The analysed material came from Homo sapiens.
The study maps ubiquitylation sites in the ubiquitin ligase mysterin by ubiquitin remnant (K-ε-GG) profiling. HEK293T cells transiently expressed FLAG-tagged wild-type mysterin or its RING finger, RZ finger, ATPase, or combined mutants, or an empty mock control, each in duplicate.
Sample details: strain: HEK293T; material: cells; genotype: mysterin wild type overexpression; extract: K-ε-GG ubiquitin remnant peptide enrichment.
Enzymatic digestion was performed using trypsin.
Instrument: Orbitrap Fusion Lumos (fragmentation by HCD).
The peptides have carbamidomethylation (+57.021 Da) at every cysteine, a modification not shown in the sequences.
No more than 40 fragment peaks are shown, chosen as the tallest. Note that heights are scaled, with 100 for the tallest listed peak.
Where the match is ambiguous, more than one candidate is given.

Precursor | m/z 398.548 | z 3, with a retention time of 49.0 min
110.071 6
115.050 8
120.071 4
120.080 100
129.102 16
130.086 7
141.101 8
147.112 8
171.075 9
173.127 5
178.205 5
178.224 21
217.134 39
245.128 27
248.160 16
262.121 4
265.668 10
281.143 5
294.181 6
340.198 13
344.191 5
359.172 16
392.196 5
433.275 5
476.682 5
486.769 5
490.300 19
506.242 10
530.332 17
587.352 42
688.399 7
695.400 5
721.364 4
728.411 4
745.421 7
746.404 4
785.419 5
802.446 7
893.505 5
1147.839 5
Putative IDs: {"FPFNTPK(gg)TK": "99%"}
Share of listed intensity explained: 71% | Bonds covered: 7 of 8 | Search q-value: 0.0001 | Protein: Asparagine synthetase [glutamine-hydrolyzing] (ASNS, P08243) | Protein positions: 505-513 | Species: Homo sapiens
Ions assigned: 120.08 immonium F | 129.10 y1-H2O | 130.09 y1-NH3 | 147.11 y1 | 217.13 a2 | 245.13 b2 | 248.16 y2 | 262.12 internal FN | 294.18 y4(2+) | 340.20 internal PK(gg) | 344.19 internal K(gg)T | 359.17 internal PFN | 392.20 b3 | 490.30 y3 | 506.24 b4 | 587.35 y4 | 688.40 y5 | 785.42 y6-NH3 | 802.45 y6